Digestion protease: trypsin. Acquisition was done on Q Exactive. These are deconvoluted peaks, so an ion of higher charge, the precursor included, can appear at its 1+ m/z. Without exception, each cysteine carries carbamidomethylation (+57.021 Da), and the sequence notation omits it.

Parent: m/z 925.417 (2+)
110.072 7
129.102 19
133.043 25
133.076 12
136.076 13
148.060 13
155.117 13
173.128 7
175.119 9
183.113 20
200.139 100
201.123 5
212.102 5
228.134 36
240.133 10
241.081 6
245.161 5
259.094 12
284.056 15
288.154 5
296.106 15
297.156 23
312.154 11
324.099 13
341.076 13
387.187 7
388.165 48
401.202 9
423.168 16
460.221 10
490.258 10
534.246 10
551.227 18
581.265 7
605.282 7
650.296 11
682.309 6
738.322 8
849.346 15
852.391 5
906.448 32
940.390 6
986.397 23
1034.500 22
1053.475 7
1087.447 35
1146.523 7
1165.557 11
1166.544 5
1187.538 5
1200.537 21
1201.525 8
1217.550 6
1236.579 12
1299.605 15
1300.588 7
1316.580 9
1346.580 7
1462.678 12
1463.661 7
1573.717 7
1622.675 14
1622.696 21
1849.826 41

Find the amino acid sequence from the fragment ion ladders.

The 2+ precursor at m/z 925.417 corresponds to a neutral mass of 1848.819 Da.

The y series goes from the C-terminus, and its starting value is water plus a proton (19.018):
y1 148.060: +129.042 = E
y(n) 534.246: +386.186 = residues not identified by this step
y(n) 849.346: +315.100 = residues not identified by this step
y(n) 986.397: +137.051 = H
y(n) 1087.447: +101.050 = T
y(n) 1200.537: +113.090 = L/I
y(n) 1299.605: +99.068 = V
y(n) 1462.678: +163.073 = Y
y(n) 1622.696: +160.018 = C(+57.02)
Interval from the last y ion to the full peptide (MH+): 227.13 = perhaps A + R, or L/I + N, or Q + V (order unknown)

b fragments, read from the N-terminus, starting with one proton (1.007):
b2 228.134: +227.127 = perhaps A + R, or L/I + N, or Q + V (order unknown)
b3 388.165: +160.031 = C(+57.02)
b4 551.227: +163.062 = Y
b5 650.296: +99.069 = V
b(n) 1187.538: +537.242 = residues not identified by this step
b(n) 1316.580: +129.042 = E
b(n) 1573.717: +257.137 = perhaps E + K, or R + T (order unknown)
Subtract the last b ion from the whole peptide (MH+, less water): 258.10 = possibly E + E

b 1187.538 plus y 849.346 differs from the neutral mass plus two protons by 186.05 = perhaps A + D, or E + G (order unknown)
b 1573.717 plus y 148.060 differs from the neutral mass plus two protons by 129.06 = E

These steps get as far as [227.127 Da]CYVLTH[186.05 Da]E[257.137 Da]EE, leaving the gaps open. Any L could be I.

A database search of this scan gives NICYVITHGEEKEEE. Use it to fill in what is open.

227.127 = NI (calculated 227.127)
186.05 = GE (calculated 186.064)
257.137 = KE (calculated 257.138)
The whole peptide comes to 1848.820 Da, against 1848.819 measured.

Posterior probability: 99%
Ions assigned: 110.07 immonium H | 133.04 immonium C(cam) | 136.08 immonium Y | 148.06 y1 | 200.14 a2 | 228.13 b2 | 259.09 y2-H2O | 296.11 int CY-CO | 324.10 int CY | 387.19 int EEK | 388.17 b3 | 423.17 int CYV | 534.25 y4 | 551.23 b4 | 650.30 b5 | 849.35 y7 | 986.40 y8 | 1087.45 y9 | 1187.54 b10 | 1200.54 y10 | 1299.61 y11 | 1316.58 b11 | 1462.68 y12 | 1573.72 b13 | 1622.70 y13 | 1849.83 p